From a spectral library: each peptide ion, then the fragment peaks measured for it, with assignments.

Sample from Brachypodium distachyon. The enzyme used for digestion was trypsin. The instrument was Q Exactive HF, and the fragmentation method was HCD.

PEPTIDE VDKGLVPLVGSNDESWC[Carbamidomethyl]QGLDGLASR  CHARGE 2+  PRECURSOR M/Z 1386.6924
	129.102 37
	171.113 5 "int(GL)"
	175.119 12 "y1"
	183.150 9 "int(PL-CO)"
	198.124 5
	211.145 9 "int(PL)"
	226.119 38
	240.213 5
	244.129 14 "int(DK)"
	254.150 7
	262.150 10 "y2"
	270.181 17 "int(GLV)"
	302.628 11
	302.673 12
	310.212 6 "int(LVP)"
	325.188 6 "b3-H2O"
	333.188 15 "y3"
	343.198 12 "b3"
	353.256 5
	370.282 7
	382.206 7 "b4-H2O"
	398.277 28 "int(KGLV)"
	400.220 17 "b4"
	414.234 5 "int(DKGL)"
	479.263 8
	485.308 23 "a5"
	495.295 9 "b5-H2O"
	499.288 6
	503.294 96 "y5"
	513.303 63 "b5"
	541.299 12
	584.376 35 "a6"
	594.360 11 "b6-H2O"
	612.372 100 "b6"
	618.321 14 "y6"
	665.362 12
	707.478 5
	723.323 6
	788.429 14 "y8"
	794.503 5
	822.528 14
	823.516 5
	921.572 11 "b9"
	922.572 13
	1076.506 11 "y10"
	1081.493 7
	1280.125 5
	1280.646 7
	1349.617 15 "y12"
	1378.183 8 "precursor-NH3 2+"
	1388.703 20
	1478.652 10 "y13"
	1851.825 21 "y17"
	1852.790 29
	1853.761 12
	1950.850 5 "y18"
	1951.836 9
	2143.964 8 "y20-NH3"
	2145.938 5
	2160.970 49 "y20"
	2161.969 100 "y20 isotope"
	2164.943 5
	2261.066 7
	2271.047 8
How sure: 99%

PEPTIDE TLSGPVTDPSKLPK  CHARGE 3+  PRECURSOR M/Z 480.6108
	110.072 19
	120.081 14
	126.092 5
	129.102 21 "y1-H2O"
	130.065 3
	130.087 5 "y1-NH3"
	131.081 4
	136.076 22
	143.118 42
	147.113 9 "y1"
	155.081 7
	158.092 4
	159.076 5
	159.113 6
	169.133 23
	171.113 26
	175.119 43
	187.144 100 "a2"
	197.128 8 "b2-H2O"
	199.181 6
	215.139 18 "b2"
	215.226 5
	221.130 4
	223.155 6
	226.155 6 "y2-H2O"
	239.175 9
	242.113 10 "int(SGP)"
	244.165 23 "y2"
	249.160 4
	251.150 10
	252.147 4
	281.664 27
	284.197 29
	295.148 4
	312.178 20
	313.186 22 "int(PSK)"
	335.218 6 "y6 2+"
	338.182 11
	338.209 7
	341.183 5 "b4-H2O"
	357.251 3 "y3"
	360.198 3
	364.236 5
	394.748 11
	408.263 4
	413.203 5 "int(PVTD)"
	425.262 30
	506.347 4
	534.340 7
	541.314 9 "y10 2+"
	545.295 3
	562.321 57
	569.829 4 "y11 2+"
	591.816 3
	613.344 7 "y12 2+"
	642.348 7
	644.373 4
	669.430 22 "y6"
	675.405 34
	737.398 4
	784.462 6 "y7"
	788.491 18
	808.433 4
	885.503 13 "y8"
How sure: 99%